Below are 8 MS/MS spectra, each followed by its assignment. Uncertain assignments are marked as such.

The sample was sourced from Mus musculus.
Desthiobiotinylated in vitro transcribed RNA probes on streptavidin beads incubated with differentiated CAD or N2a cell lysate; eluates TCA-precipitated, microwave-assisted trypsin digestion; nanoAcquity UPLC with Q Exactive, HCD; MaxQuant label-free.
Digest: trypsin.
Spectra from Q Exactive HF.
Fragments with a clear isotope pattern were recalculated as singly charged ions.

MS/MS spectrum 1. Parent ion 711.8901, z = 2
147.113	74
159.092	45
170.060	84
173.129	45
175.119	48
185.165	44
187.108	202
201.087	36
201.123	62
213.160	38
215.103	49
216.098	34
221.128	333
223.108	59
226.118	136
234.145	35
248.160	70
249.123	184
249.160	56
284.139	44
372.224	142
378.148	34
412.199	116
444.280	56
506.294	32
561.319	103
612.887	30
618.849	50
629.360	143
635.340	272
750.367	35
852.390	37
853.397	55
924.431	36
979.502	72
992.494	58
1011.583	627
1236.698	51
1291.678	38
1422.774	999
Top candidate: WPQPTALGQPVTK
Conf.: confident
Calculated mass: 1421.7667 Da; Backbone bonds with an ion: 7 of 12; Protein: Leucine-rich repeat and WD repeat-containing protein 1 (LRWD1, Q8BUI3); Organism: Mus musculus
Peak assignments:
- y_1, 147.113
- imm W, 159.092
- y_2, 248.160
- b_2, 284.139
- b_3, 412.199
- y_4, 444.280
- y_10 2+, 506.294
- y_11-H2O 2+, 561.319
- y_12 2+, 618.849
- y_6, 629.360
- b_9, 979.502
- y_10, 1011.583
- y_12, 1236.698
- precursor, 1422.774

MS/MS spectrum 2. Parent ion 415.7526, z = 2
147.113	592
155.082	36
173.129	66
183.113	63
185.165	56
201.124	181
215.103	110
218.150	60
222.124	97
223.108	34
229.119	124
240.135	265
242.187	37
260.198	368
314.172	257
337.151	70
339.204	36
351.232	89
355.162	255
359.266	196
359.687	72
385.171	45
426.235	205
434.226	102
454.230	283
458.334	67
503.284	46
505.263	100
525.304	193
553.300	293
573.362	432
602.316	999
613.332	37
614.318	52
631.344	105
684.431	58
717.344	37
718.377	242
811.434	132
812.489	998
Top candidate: EKDVVIK
Conf.: confident
Calculated mass: 829.4909 Da; Backbone bonds with an ion: 6 of 6; Protein: Leucine-rich PPR motif-containing protein, mitochondrial (Lrpprc, Q6PB66); Organism: Mus musculus
Peak assignments:
- y_1, 147.113
- b_2-H2O, 240.135
- y_2-H2O, 242.187
- y_2, 260.198
- internal DVV, 314.172
- y_6 2+, 351.232
- b_3-H2O, 355.162
- y_3, 359.266
- b_4-H2O, 454.230
- y_4, 458.334
- b_5-H2O, 553.300
- y_5, 573.362
- y_6-NH3, 684.431

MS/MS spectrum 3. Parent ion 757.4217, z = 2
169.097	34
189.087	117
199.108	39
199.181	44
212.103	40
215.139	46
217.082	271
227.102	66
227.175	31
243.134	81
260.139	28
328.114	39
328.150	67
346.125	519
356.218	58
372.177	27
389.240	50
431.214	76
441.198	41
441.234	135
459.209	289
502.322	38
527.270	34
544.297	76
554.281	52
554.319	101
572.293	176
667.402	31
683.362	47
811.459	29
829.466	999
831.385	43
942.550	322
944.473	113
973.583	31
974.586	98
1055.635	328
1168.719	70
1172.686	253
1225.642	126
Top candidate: SEEILIPTEIIEK
Conf.: confident
Calculated mass: 1512.8287 Da; Backbone bonds with an ion: 7 of 12; Protein: C3H1-type domain-containing protein (Zc3h7a, Q3UBH9); Organism: Mus musculus
Peak assignments:
- a_2, 189.087
- internal PT, 199.108
- internal IL-CO, 199.181
- internal EI-CO, 215.139
- b_2, 217.082
- internal IL, 227.175
- internal EI, 243.134
- b_3-H2O, 328.114
- internal PTE, 328.150
- b_3, 346.125
- internal EIL, 356.218
- internal EEI, 372.177
- y_3, 389.240
- a_4, 431.214
- b_4-H2O, 441.198
- internal IPTE, 441.234
- b_4, 459.209
- y_4, 502.322
- a_5, 544.297
- b_5-H2O, 554.281
- internal PTEII, 554.319
- b_5, 572.293
- internal PTEIIE, 683.362
- y_7-H2O, 811.459
- y_7, 829.466
- y_8, 942.550
- y_9, 1055.635
- y_10, 1168.719

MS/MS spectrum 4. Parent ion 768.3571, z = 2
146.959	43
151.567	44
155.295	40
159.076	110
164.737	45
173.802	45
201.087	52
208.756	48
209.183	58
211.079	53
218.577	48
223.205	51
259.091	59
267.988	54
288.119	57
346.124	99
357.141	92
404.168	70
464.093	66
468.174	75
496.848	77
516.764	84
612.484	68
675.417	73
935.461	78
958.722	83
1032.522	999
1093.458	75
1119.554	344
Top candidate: SAEESPSGTLEATEK
Conf.: fairly confident
Calculated mass: 1534.6999 Da; Backbone bonds with an ion: 5 of 14
Peak assignments:
- b_2, 159.076
- internal AE, 201.087
- internal EE, 259.091
- b_3, 288.119
- internal EES, 346.124
- y_10 2+, 516.764
- y_9, 935.461
- y_10, 1032.522
- y_11, 1119.554

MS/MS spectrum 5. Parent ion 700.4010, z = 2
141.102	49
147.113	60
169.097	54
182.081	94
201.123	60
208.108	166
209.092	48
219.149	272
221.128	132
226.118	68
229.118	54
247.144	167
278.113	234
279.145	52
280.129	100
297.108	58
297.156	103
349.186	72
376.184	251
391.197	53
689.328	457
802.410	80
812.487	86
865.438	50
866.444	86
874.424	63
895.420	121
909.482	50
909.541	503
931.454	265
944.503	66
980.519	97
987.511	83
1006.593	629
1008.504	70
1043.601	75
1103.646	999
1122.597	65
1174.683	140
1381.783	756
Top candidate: QPAPPPPLEAAALK
Conf.: fairly confident
Calculated mass: 1398.7871 Da; Backbone bonds with an ion: 6 of 13; Protein: Kinectin (Ktn1, Q61595); Organism: Mus musculus
Peak assignments:
- internal PA-CO, 141.102
- y_1, 147.113
- internal PA, 169.097
- b_2-H2O, 208.108
- b_2-NH3, 209.092
- b_2, 226.118
- b_3-H2O, 279.145
- b_3-NH3, 280.129
- b_3, 297.156
- y_8, 812.487
- b_9-H2O, 909.482
- y_9, 909.541
- b_10-H2O, 980.519
- y_10, 1006.593
- y_11, 1103.646
- b_12-H2O, 1122.597
- y_12, 1174.683

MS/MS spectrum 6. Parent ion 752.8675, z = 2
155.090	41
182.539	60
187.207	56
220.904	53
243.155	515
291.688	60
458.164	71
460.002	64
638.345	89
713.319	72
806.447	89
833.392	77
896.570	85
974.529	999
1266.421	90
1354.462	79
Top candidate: SEEGGAPAPAPAPEPK
Conf.: tentative
Peak assignments:
- y_6, 638.345
- y_8, 806.447
- y_10, 974.529

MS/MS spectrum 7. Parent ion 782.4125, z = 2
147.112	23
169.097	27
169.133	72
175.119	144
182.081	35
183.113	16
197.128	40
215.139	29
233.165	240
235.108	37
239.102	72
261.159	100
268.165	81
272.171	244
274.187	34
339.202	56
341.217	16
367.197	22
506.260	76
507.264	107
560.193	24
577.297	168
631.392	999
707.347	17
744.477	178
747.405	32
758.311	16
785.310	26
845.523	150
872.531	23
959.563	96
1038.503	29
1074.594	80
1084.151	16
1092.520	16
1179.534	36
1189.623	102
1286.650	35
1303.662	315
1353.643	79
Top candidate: LFNDDNTIPFIVR
Conf.: confident
Calculated mass: 1562.8093 Da; Backbone bonds with an ion: 9 of 12; Protein: S1 RNA-binding domain-containing protein 1 (Srbd1, Q497V5); Organism: Mus musculus
Peak assignments:
- y_1, 175.119
- internal TI-H2O, 197.128
- internal TI, 215.139
- a_2, 233.165
- b_2, 261.159
- y_2, 274.187
- y_5, 631.392
- y_6, 744.477
- y_7, 845.523
- y_8, 959.563
- y_9, 1074.594
- y_10, 1189.623
- y_11, 1303.662

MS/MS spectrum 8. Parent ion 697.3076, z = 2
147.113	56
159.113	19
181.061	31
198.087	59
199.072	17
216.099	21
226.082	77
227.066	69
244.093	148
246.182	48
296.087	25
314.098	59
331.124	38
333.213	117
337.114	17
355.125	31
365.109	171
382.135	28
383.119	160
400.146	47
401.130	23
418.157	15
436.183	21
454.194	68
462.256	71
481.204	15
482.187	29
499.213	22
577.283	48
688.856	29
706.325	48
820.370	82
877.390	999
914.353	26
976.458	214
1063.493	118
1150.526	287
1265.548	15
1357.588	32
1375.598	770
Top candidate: QDSSVGNEDESVK
Conf.: confident
Calculated mass: 1392.6005 Da; Backbone bonds with an ion: 12 of 12; Protein: Gem-associated protein 5 (Gemin5, Q8BX17); Organism: Mus musculus
Peak assignments:
- y_1, 147.113
- a_2, 216.099
- b_2-H2O, 226.082
- b_2-NH3, 227.066
- b_2, 244.093
- y_2, 246.182
- b_3-NH3, 314.098
- b_3, 331.124
- y_3, 333.213
- b_4-H2O, 400.146
- b_4-NH3, 401.130
- b_4, 418.157
- y_4, 462.256
- b_5-H2O, 499.213
- y_5, 577.283
- y_6, 706.325
- y_7, 820.370
- y_8, 877.390
- b_9-H2O, 914.353
- y_9, 976.458
- y_10, 1063.493
- y_11, 1150.526
- y_12, 1265.548